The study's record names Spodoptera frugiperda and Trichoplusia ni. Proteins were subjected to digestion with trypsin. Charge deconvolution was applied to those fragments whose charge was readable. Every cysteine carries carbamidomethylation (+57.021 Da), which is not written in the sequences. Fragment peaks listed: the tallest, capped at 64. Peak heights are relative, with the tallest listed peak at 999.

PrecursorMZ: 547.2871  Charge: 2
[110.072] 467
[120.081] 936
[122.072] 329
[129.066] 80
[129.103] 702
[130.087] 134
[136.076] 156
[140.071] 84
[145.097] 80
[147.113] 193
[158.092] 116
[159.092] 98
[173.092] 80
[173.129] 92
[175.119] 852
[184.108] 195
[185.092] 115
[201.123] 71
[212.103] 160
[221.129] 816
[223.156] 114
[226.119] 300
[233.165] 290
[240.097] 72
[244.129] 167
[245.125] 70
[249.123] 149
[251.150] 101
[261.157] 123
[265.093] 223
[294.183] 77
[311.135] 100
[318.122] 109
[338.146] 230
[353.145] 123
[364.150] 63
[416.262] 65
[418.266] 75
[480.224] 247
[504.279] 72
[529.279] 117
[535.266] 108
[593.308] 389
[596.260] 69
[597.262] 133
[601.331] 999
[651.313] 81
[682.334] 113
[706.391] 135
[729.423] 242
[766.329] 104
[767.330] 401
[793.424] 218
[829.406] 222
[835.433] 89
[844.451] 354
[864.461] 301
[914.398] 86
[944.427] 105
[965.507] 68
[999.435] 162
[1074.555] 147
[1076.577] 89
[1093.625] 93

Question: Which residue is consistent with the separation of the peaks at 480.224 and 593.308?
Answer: The gap amounts to 113.084; the matching residue is leucine or isoleucine (L/I) at residue mass 113.084.

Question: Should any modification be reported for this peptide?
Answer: The answer is no.

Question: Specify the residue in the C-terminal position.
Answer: R = arginine.

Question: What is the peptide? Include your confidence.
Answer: QTASILSMSR
Estimated probability: 0.99

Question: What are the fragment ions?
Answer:
175.119  y(1)
480.224  y(4)
593.308  y(5)
706.391  y(6)
793.424  y(7)
864.461  y(8)
965.507  y(9)
158.092  y(1)-17
245.125  y(2)-17
212.103  b(2)-18

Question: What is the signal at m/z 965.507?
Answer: m/z: 965.507 | Ion: y(9) | Description: the last 9 residues (TASILSMSR), charge 1+